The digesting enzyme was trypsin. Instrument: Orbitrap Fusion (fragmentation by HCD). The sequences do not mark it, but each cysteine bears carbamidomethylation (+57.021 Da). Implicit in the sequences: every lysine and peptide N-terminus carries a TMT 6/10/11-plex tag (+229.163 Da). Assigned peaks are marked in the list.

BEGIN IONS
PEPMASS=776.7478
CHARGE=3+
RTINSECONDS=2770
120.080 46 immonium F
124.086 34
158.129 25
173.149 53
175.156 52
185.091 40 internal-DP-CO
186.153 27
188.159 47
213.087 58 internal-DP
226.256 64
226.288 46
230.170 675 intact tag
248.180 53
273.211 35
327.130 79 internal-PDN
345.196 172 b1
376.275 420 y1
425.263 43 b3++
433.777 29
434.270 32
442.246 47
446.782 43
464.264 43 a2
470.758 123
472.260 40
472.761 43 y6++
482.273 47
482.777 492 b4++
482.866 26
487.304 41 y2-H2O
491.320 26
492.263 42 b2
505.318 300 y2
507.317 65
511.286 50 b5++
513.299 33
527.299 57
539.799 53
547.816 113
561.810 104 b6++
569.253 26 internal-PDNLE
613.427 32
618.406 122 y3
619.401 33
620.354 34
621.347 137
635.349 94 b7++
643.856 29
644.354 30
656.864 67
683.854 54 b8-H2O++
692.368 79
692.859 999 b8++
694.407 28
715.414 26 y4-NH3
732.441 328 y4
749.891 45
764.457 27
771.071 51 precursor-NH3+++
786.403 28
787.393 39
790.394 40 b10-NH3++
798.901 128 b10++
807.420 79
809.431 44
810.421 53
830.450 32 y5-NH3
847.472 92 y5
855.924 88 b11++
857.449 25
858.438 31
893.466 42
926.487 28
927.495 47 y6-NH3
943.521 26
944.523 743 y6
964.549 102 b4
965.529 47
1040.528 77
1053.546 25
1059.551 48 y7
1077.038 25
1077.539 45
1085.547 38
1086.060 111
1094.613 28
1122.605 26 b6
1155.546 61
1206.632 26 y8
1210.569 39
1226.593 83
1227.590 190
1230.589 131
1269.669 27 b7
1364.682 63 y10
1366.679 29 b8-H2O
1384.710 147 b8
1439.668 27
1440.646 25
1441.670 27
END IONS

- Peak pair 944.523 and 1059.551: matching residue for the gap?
  Gap of 115.028 observed, consistent with residue mass 115.027 for aspartate (D).

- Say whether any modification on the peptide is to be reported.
  No reportable modification.

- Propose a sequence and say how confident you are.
  DFKDGTFDPDNLEK [0.99]

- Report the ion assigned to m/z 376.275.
  m/z 376.275 represents y1, namely the last residue (K), charge 1+.

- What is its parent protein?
  Large ribosomal subunit protein mL41 (MRPL41, Q8IXM3), residues 103 to 116.